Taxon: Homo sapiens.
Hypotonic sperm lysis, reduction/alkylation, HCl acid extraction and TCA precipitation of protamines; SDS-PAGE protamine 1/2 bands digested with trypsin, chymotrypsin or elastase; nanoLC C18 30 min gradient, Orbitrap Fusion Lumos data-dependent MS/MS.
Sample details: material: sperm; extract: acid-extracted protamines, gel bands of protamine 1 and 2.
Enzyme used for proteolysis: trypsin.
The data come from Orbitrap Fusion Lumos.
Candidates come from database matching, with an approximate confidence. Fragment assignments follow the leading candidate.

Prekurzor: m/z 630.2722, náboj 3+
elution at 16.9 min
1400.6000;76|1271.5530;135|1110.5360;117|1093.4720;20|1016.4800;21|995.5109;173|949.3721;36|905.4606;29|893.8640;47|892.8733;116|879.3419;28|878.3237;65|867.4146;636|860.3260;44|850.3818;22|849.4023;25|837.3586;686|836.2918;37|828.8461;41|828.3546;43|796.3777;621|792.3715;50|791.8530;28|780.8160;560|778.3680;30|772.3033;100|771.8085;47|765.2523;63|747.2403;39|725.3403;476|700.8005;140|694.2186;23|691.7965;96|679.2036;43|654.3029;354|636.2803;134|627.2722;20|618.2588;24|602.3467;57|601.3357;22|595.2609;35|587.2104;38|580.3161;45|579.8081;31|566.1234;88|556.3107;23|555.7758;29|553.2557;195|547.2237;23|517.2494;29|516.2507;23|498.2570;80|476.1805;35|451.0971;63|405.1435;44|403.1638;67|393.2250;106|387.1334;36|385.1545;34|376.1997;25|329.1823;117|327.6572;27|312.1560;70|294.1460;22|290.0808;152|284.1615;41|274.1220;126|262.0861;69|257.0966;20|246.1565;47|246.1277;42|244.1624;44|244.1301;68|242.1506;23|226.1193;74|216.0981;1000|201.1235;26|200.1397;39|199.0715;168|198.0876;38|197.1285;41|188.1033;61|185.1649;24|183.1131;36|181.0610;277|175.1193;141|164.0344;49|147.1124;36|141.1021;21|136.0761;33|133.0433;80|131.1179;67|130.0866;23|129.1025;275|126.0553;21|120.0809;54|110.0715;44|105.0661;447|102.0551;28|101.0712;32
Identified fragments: no assignments
Leading candidate: none found
Precursor neutral mass: 1887.795 Da